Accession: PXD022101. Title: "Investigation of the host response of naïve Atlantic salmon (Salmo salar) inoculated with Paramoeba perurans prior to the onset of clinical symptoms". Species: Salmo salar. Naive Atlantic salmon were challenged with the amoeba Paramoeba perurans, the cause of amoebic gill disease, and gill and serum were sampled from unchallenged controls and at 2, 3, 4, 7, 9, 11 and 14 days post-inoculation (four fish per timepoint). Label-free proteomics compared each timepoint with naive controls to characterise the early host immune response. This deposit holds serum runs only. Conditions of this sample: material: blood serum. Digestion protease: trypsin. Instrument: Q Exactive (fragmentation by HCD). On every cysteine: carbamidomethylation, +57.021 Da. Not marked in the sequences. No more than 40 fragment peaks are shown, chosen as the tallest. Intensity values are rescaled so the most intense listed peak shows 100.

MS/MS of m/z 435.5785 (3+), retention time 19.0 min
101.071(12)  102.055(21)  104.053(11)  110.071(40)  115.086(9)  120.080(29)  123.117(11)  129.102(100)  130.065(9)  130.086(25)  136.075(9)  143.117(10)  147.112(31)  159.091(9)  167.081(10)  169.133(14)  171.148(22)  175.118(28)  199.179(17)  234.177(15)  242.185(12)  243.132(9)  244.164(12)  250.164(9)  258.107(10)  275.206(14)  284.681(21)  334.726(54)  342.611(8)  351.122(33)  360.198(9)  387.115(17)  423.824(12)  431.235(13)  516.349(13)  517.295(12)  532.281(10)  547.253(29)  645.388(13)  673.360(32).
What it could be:
#1 KMESALEQLKK: 99%
Mods: none | Molecular formula: C56H101N15O18S | Monoisotopic mass: 1303.7170 Da | From protein: Transaldolase (LOC106587773, A0ABM3E089) | Protein positions: 11-21 | Organism: Salmo salar | Neutral mass: 1303.714 Da | Order not fixed by the main ion series: K1-A5, Q8-L9
Annotation: 147.112 [y1+] | 275.206 [y2+] | 516.349 [y4+] | 645.388 [y5+] | 547.253 [b5+] | 129.102 [y1-H2O+] | 130.086 [y1-NH3+] | 250.164 [y4-NH3++] | 101.071 [Q immonium] | 102.055 [E immonium] | 104.053 [M immonium]